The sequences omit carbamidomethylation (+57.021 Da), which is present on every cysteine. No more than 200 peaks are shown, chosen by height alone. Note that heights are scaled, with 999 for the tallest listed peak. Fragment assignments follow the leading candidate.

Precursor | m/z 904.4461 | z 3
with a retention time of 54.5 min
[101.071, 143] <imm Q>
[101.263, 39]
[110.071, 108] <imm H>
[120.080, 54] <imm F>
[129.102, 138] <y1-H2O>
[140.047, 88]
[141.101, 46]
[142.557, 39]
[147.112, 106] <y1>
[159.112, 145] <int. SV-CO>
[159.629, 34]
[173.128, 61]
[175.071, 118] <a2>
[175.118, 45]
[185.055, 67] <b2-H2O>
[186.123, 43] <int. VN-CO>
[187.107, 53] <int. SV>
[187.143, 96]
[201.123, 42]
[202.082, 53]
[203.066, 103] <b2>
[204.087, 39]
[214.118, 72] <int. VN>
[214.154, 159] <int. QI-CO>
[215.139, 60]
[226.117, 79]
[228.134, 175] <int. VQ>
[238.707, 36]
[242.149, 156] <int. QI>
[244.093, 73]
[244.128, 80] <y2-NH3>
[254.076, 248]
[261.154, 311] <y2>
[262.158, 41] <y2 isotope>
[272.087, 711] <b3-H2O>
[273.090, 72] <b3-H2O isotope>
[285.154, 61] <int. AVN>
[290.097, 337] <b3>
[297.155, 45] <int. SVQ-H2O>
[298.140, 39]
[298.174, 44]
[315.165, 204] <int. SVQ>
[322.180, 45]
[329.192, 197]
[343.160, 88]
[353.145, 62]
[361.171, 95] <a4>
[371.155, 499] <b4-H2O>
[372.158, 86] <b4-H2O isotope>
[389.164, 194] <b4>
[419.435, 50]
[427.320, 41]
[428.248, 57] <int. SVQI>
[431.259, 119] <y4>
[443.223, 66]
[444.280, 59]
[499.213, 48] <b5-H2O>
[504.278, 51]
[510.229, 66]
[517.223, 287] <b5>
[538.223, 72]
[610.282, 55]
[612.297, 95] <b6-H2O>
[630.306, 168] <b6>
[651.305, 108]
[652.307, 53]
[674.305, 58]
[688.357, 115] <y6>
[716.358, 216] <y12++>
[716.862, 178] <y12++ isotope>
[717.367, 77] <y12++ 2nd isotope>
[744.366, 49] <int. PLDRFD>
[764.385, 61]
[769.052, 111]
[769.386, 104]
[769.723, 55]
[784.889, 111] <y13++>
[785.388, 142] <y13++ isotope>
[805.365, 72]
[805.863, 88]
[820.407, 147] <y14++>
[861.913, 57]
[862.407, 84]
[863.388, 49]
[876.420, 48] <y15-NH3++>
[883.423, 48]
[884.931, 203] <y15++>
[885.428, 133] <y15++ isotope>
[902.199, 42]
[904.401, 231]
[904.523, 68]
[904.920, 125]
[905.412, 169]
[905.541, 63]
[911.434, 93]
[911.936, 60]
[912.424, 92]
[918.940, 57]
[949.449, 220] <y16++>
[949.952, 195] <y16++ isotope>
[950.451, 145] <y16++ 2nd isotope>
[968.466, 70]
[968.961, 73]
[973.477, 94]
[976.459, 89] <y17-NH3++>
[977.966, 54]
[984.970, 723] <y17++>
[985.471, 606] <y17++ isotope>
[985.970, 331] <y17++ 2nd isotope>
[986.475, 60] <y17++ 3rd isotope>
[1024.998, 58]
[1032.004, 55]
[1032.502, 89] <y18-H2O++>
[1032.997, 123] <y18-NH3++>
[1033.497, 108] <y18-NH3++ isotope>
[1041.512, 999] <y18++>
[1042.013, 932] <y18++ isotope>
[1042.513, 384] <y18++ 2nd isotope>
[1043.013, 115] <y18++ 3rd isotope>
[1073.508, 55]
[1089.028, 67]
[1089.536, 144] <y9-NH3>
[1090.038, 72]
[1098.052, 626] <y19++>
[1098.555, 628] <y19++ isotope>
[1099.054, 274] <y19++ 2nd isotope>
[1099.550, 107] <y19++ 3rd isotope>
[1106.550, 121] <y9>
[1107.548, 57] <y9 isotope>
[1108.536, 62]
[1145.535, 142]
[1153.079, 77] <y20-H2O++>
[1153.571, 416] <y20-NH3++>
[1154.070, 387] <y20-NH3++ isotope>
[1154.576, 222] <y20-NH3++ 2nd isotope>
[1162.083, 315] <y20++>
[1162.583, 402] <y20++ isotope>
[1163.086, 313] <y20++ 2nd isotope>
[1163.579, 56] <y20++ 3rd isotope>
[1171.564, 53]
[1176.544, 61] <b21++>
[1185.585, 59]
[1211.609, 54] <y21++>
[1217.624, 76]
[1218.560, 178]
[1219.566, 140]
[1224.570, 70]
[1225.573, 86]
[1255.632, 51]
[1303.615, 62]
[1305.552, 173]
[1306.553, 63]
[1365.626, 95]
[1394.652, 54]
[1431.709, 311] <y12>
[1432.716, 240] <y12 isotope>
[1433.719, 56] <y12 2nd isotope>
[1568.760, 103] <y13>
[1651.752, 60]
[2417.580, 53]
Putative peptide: DSSVQILAEEAHPLDRFDEQAVNK
Match confidence: 99%
Modified residues: none | Elemental formula: C116H183N33O42 | Theoretical neutral mass: 2710.3198 Da | Share of listed intensity explained: 73% | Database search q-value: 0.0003 | From protein: ATP synthase F(1) complex subunit delta, mitochondrial (LOC116294842, A0A6P8HT25) | Position in protein: 105-128 | Residues whose order the peaks leave open: D1-S2, P13-D15, R16-D18, E19-Q20

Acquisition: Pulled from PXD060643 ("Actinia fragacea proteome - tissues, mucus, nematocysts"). Organism of origin: Actinia fragacea. Sample details: extract: SDT buffer protein extract, trypsin digest. enzyme=trypsin. Measurements were performed with Q Exactive HF as the instrument.